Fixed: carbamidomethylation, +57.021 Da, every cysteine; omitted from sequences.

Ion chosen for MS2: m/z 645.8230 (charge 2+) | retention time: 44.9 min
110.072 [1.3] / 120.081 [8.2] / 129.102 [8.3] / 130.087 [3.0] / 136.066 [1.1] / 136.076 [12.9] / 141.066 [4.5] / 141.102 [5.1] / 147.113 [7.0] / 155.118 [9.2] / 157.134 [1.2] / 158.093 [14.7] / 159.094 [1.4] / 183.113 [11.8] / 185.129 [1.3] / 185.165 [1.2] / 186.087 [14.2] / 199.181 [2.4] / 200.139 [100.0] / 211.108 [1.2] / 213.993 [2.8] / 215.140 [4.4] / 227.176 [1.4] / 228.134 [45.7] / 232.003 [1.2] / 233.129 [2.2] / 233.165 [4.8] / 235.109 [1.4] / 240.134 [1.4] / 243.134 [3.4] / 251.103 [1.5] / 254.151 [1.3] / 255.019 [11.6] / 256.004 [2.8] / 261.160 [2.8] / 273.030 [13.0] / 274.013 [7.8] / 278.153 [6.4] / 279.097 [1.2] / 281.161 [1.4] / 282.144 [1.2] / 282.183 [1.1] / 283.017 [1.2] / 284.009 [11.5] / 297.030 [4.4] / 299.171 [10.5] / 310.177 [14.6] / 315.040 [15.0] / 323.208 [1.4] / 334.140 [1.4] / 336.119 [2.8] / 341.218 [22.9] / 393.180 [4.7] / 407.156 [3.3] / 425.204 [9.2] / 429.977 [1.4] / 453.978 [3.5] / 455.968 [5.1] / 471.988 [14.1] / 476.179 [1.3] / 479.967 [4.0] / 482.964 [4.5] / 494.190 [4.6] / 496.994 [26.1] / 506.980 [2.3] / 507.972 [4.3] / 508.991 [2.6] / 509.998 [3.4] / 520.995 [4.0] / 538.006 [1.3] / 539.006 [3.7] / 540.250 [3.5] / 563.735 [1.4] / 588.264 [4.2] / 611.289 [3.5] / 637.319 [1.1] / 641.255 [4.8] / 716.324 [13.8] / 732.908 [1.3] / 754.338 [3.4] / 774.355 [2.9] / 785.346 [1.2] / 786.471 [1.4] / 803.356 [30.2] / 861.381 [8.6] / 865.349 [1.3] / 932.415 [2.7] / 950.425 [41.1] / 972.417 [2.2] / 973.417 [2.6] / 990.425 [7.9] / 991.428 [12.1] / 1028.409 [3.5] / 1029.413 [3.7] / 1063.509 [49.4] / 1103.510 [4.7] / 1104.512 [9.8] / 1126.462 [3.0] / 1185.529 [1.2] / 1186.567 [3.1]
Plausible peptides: {"NILFSAGYDYK": "99%"}
PTMs: none
Formula: C61H87N13O18
Calculated monoisotopic mass: 1289.6292 Da
Precursor mass error: +1.7 ppm
Share of listed intensity explained: 54%
Observed mass: 1289.631 Da
Peak labels: 147.113 is y1, 310.177 is y2, 425.204 is y3, 588.264 is y4, 716.324 is y6, 803.356 is y7, 950.425 is y8, 1063.509 is y9, 228.134 is b2, 341.218 is b3, 129.102 is y1-H2O, 130.087 is y1-NH3, 785.346 is y7-H2O, 393.180 is y7-H2O(2+), 932.415 is y8-H2O, 211.108 is b2-NH3, 323.208 is b3-H2O, 200.139 is a2, 199.181 is int(IL-CO), 227.176 is int(IL), 233.165 is int(LF-CO), 235.109 is int(FS), 251.103 is int(YD-CO), 261.160 is int(LF), 279.097 is int(YD), 336.119 is int(GYD), 407.156 is int(AGYD), 120.081 is imm F, 136.076 is imm Y

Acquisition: Sampled organism(s): Homo sapiens. Acquired with HCD fragmentation.